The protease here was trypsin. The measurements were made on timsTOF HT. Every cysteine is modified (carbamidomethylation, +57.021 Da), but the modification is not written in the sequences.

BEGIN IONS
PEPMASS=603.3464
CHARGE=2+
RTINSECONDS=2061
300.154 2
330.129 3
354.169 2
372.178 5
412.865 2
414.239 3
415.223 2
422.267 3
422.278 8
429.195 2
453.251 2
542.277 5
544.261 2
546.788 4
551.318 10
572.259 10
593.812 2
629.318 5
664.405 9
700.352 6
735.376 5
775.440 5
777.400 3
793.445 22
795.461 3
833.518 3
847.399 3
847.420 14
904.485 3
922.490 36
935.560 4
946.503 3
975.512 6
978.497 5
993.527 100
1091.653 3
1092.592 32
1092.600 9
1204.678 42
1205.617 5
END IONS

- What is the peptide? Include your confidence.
  IVAEELEKFK (99%)

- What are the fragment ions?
  300.154 internal VAE, 330.129 internal AEE, 354.169 internal EEL-H2O, 372.178 internal EEL, 422.278 y3, 542.277 b5, 551.318 y4, 664.405 y5, 775.440 y6-H2O, 793.445 y6, 904.485 y7-H2O, 922.490 y7, 975.512 y8-H2O, 993.527 y8, 1092.592 y9

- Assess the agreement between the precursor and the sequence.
  With a calculated m/z of 603.3424, the error comes to +6.6 ppm.

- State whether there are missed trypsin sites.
  1 (after K8).

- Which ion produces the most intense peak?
  The m/z 993.527 peak is y8, meaning the last 8 residues (AEELEKFK), charge 1+.

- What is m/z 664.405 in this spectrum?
  m/z 664.405 represents y5, namely the last 5 residues (LEKFK), charge 1+.